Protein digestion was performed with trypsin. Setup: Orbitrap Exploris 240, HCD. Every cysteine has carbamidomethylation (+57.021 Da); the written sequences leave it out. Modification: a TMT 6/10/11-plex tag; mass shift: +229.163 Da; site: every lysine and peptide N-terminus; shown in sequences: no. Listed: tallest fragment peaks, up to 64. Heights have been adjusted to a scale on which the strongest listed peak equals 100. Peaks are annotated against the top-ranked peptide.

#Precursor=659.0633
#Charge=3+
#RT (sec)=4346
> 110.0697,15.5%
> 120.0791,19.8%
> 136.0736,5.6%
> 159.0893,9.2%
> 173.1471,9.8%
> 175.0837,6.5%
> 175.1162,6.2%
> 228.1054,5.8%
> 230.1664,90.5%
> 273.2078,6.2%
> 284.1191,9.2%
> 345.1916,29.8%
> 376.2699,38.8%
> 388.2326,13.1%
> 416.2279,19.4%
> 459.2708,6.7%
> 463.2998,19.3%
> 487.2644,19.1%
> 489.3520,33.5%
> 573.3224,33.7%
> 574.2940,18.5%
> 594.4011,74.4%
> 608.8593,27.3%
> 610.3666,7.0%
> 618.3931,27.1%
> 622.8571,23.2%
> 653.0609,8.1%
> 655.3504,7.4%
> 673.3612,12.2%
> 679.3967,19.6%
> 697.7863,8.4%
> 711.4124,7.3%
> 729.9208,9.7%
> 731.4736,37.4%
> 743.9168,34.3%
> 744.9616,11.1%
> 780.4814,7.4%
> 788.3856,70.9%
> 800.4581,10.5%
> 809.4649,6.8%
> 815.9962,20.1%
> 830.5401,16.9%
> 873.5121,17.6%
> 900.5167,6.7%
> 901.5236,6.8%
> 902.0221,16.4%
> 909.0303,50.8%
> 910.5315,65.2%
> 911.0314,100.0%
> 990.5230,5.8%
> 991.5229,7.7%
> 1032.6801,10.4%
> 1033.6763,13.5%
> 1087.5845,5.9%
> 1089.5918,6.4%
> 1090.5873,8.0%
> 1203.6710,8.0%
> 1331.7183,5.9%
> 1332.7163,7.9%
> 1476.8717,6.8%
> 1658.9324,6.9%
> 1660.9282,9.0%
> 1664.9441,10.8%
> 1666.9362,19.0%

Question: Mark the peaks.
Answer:
m/z 230.1664: intact tag
m/z 345.1916: b1+
m/z 376.2699: y1+
m/z 388.2326: a2+
m/z 416.2279: b2+
m/z 459.2708: a3+
m/z 487.2644: b3+
m/z 489.3520: y2+
m/z 573.3224: b7++
m/z 574.2940: b4+
m/z 594.4011: y6++
m/z 618.3931: y3+
m/z 622.8571: b8++
m/z 653.0609: parent-H2O+++
m/z 655.3504: b5-H2O+
m/z 673.3612: b5+
m/z 679.3967: b9++
m/z 731.4736: y4+
m/z 743.9168: b10++
m/z 744.9616: y9++
m/z 780.4814: y10++
m/z 788.3856: b6+
m/z 800.4581: b11++
m/z 815.9962: y11++
m/z 830.5401: y5+

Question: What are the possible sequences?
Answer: DAASVDKVLELK (99%)

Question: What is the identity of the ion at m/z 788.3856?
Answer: The ion b6+ accounts for m/z 788.3856: the first 6 residues (DAASVD), charge 1+.

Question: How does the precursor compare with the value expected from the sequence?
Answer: Calculation gives m/z 659.0729, hence an error of -14.6 ppm.

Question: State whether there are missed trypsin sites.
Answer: After K7; 1 in total.

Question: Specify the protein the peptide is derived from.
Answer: Heterogeneous nuclear ribonucleoprotein D-like (Hnrnpdl, Q9Z130), residues 79 to 90.